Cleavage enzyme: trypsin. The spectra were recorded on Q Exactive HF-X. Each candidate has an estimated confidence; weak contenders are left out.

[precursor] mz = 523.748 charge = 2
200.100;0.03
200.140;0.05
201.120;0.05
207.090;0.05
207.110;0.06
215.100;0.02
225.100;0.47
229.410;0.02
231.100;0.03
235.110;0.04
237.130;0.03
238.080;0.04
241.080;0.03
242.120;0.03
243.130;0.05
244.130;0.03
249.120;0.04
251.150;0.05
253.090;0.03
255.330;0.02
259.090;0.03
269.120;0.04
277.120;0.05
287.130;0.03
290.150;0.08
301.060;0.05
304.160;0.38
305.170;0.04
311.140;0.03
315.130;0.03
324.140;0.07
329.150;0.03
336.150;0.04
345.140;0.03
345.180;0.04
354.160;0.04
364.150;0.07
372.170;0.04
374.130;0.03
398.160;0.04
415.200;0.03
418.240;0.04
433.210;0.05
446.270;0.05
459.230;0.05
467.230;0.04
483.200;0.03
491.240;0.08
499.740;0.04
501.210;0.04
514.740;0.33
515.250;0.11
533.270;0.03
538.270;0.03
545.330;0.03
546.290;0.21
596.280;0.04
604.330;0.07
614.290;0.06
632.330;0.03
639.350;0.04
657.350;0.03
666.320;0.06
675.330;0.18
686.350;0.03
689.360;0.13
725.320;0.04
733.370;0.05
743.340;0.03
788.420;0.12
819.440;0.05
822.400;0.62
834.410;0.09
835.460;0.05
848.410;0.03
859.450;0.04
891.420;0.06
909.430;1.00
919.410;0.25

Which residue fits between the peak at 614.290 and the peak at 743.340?
Taking the difference yields 129.050, in agreement with glutamate (E), residue mass 129.043.

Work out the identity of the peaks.
304.160 y2 | 433.210 y3 | 546.290 y4 | 675.330 y5 | 822.400 y6 | 909.430 y7 | 225.100 b2 | 372.170 b3 | 501.210 b4 | 614.290 b5 | 743.340 b6 | 287.130 y2-NH3 | 415.200 y3-H2O | 891.420 y7-H2O | 207.090 b2-H2O | 354.160 b3-H2O | 483.200 b4-H2O | 596.280 b5-H2O | 725.320 b6-H2O | 514.740 parent-H2O++ | 235.110 internal SF | 277.120 internal FE | 364.150 internal SFE

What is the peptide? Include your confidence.
HSFELEER (confidence 99%)

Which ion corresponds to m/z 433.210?
m/z 433.210: y3, the last 3 residues (EER), charge 1+.